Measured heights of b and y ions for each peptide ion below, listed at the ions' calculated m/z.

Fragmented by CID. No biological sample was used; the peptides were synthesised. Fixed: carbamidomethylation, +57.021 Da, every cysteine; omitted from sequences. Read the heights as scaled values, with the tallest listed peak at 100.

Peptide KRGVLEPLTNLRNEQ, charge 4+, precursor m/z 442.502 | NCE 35
* 143.105  1 "b2++"
* 147.076  7 "y1+"
* 147.769  1 "b4+++"
* 221.150  1 "b4++"
* 260.829  2 "b7+++"
* 276.119  2 "y2+"
* 285.203  1 "b2+"
* 298.524  6 "b8+++"
* 330.177  3 "y5++"
* 332.206  21 "b9+++"
* 342.214  6 "b6++"
* 342.225  6 "b3+"
* 370.221  9 "b10+++"
* 387.199  5 "y6++"
* 390.740  10 "b7++"
* 407.915  64 "b11+++"
* 437.723  1 "y7++"
* 447.282  21 "b8++"
* 459.949  51 "b12+++"
* 497.806  43 "b9++"
* 497.963  43 "b13+++"
* 540.978  100 "b14+++"
* 546.263  29 "y4+"
* 546.969  21 "y14+++"
* 554.827  100 "b10++"
* 607.312  4 "y10++"
* 611.369  4 "b11++"
* 659.347  5 "y5+"
* 683.420  3 "b6+"
* 689.420  1 "b12++"
* 713.388  1 "y12++"
* 741.899  1 "y13++"
* 746.441  1 "b13++"
* 773.390  2 "y6+"
* 780.473  1 "b7+"
* 810.963  1 "b14++"
* 893.557  1 "b8+"
* 1084.575  1 "y9+"

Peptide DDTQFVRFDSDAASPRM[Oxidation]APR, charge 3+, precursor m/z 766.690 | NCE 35
* 231.061  1 "b2+"
* 272.172  26 "y2+"
* 332.109  5 "b3+"
* 343.209  3 "y3+"
* 372.203  4 "y6++"
* 451.237  2 "y8++"
* 460.167  2 "b4+"
* 486.756  100 "y9++"
* 490.244  2 "y4+"
* 505.241  3 "b8++"
* 544.269  4 "y10++"
* 587.785  44 "y11++"
* 606.270  6 "b10++"
* 607.236  7 "b5+"
* 645.299  5 "y12++"
* 646.345  7 "y5+"
* 699.302  15 "b12++"
* 706.304  8 "b6+"
* 734.821  86 "b13++"
* 743.398  20 "y6+"
* 778.337  3 "b14++"
* 796.884  4 "y14++"
* 830.430  1 "y7+"
* 846.418  1 "y15++"
* 862.405  6 "b7+"
* 901.467  7 "y8+"
* 904.914  3 "b16++"
* 919.952  2 "y16++"
* 972.504  4 "y9+"
* 978.431  5 "b17++"
* 983.981  4 "y17++"
* 1009.474  6 "b8+"
* 1013.950  44 "b18++"
* 1034.505  5 "y18++"
* 1062.476  8 "b19++"
* 1087.531  2 "y10+"
* 1092.019  2 "y19++"
* 1124.501  29 "b9+"
* 1174.563  1 "y11+"
* 1211.533  4 "b10+"
* 1289.590  1 "y12+"
* 1326.560  62 "b11+"
* 1397.597  1 "b12+"
* 1468.634  1 "b13+"
* 1555.666  1 "b14+"

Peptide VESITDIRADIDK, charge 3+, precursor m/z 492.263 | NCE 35
* 147.113  1 "y1+"
* 229.118  16 "b2+"
* 262.140  1 "y2+"
* 316.150  2 "b3+"
* 359.198  1 "y6++"
* 375.224  2 "y3+"
* 415.740  49 "y7++"
* 429.234  1 "b4+"
* 457.751  1 "b8++"
* 473.254  18 "y8++"
* 523.777  6 "y9++"
* 530.282  1 "b5+"
* 550.783  1 "b10++"
* 561.288  1 "y5+"
* 580.320  9 "y10++"
* 607.325  1 "b11++"
* 623.836  100 "y11++"
* 645.309  8 "b6+"
* 664.838  2 "b12++"
* 688.357  23 "y12++"
* 717.389  1 "y6+"
* 758.393  1 "b7+"
* 830.473  1 "y7+"
* 985.531  1 "b9+"
* 1046.548  1 "y9+"
* 1100.558  1 "b10+"

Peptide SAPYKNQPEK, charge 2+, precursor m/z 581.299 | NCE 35
* 256.129  1 "b3+"
* 274.147  1 "b5++"
* 276.155  1 "y2+"
* 308.158  1 "y5++"
* 331.169  1 "b6++"
* 372.206  1 "y6++"
* 373.208  4 "y3+"
* 395.198  1 "b7++"
* 419.193  1 "b4+"
* 453.738  1 "y7++"
* 501.267  1 "y4+"
* 502.264  100 "y8++"
* 508.246  1 "b9++"
* 537.783  2 "y9++"
* 547.287  1 "b5+"
* 615.310  3 "y5+"
* 661.330  1 "b6+"
* 743.405  4 "y6+"
* 789.389  2 "b7+"
* 886.442  1 "b8+"
* 906.468  2 "y7+"
* 1003.521  4 "y8+"
* 1015.484  1 "b9+"

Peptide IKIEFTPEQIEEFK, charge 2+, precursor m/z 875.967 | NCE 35
* 294.181  5 "y2+"
* 355.270  8 "b3+"
* 415.245  1 "b7++"
* 423.224  3 "y3+"
* 484.313  7 "b4+"
* 510.256  2 "y8++"
* 552.266  7 "y4+"
* 600.337  2 "b10++"
* 631.381  14 "b5+"
* 634.314  2 "y10++"
* 664.858  1 "b11++"
* 665.350  4 "y5+"
* 729.380  5 "b12++"
* 732.429  29 "b6+"
* 755.377  4 "y12++"
* 793.409  8 "y6+"
* 819.425  24 "y13++"
* 829.482  4 "b7+"
* 922.452  3 "y7+"
* 958.524  4 "b8+"
* 1019.504  100 "y8+"
* 1086.583  3 "b9+"
* 1120.552  53 "y9+"
* 1199.667  5 "b10+"
* 1267.620  44 "y10+"
* 1328.710  6 "b11+"
* 1396.663  32 "y11+"
* 1457.752  11 "b12+"
* 1509.747  40 "y12+"
* 1604.821  3 "b13+"

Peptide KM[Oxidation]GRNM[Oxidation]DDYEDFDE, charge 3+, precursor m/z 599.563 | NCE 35
* 245.134  3 "b4++"
* 263.087  9 "y2+"
* 276.138  1 "b2+"
* 302.155  1 "b5++"
* 333.159  1 "b3+"
* 410.156  2 "y3+"
* 433.186  1 "b7++"
* 489.260  1 "b4+"
* 490.700  2 "b8++"
* 525.183  4 "y4+"
* 572.232  2 "b9++"
* 603.303  1 "b5+"
* 636.753  12 "b10++"
* 654.225  1 "y5+"
* 694.266  23 "b11++"
* 732.765  1 "y11++"
* 750.339  1 "b6+"
* 761.275  1 "y12++"
* 767.800  70 "b12++"
* 817.289  1 "y6+"
* 825.314  100 "b13++"
* 834.793  1 "y13++"
* 865.365  1 "b7+"
* 932.316  1 "y7+"
* 980.392  1 "b8+"
* 1047.343  1 "y8+"
* 1308.421  1 "y10+"
* 1521.543  1 "y12+"

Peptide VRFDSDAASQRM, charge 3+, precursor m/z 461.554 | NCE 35
* 150.058  5 "y1+"
* 202.126  1 "b3++"
* 256.177  2 "b2+"
* 261.129  22 "y4++"
* 296.647  29 "y5++"
* 303.156  1 "b5++"
* 306.159  8 "y2+"
* 332.166  6 "y6++"
* 360.669  19 "b6++"
* 389.679  2 "y7++"
* 396.188  63 "b7++"
* 431.706  100 "b8++"
* 433.195  12 "y8++"
* 434.218  31 "y3+"
* 475.222  27 "b9++"
* 490.709  1 "y9++"
* 518.272  5 "b4+"
* 521.250  95 "y4+"
* 539.252  6 "b10++"
* 564.243  2 "y10++"
* 592.287  25 "y5+"
* 605.304  7 "b5+"
* 617.302  28 "b11++"
* 642.294  2 "y11++"
* 663.324  4 "y6+"
* 720.331  32 "b6+"
* 778.351  1 "y7+"
* 791.368  27 "b7+"
* 862.405  8 "b8+"
* 865.383  1 "y8+"
* 949.437  1 "b9+"